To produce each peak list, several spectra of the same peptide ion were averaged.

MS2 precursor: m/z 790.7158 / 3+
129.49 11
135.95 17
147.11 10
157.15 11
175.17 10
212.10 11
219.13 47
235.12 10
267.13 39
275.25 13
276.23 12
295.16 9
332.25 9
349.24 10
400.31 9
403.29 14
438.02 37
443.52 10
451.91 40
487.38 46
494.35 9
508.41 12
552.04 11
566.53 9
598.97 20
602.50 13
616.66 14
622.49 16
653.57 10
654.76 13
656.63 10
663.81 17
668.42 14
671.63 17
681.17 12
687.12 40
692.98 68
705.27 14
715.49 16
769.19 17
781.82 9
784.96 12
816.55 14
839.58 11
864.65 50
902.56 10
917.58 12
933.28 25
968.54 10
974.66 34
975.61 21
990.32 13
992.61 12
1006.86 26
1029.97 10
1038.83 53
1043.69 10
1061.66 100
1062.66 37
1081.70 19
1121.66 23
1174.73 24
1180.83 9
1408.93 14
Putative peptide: YMPNHAM[+15.9949]TPHISGTTIDAQLR (confidence 99%)
PTMs: oxidation on M7 | Molecular formula: C101H160N30O32S2 | Theoretical neutral mass: 2369.1256 Da | Backbone bonds with an ion: 15 of 20
Peak assignments: y(1)-18 at 157.15, y(1) at 175.17, a(2) at 267.13, b(2) at 295.16, y(12)^3 at 438.02, y(4) at 487.38, b(10)^2 at 598.97, y(5) at 602.50, y(12)^2 at 656.63, y(19)^3 at 692.98, y(13)^2 at 705.27, y(6) at 715.49, precursor-18^3 at 784.96, y(7) at 816.55, y(16)^2 at 864.65, y(8) at 917.58, y(17)^2 at 933.28, y(9) at 974.66, y(9) iso1 at 975.61, y(18)^2 at 990.32, y(19)^2 at 1038.83, y(10) at 1061.66, y(10) iso1 at 1062.66, y(11) at 1174.73, y(13) at 1408.93

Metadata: The specimen is from Zea mays. MS2 fragmentation method: HCD. Fragment masses are of low resolution, good to about 0.5 m/z.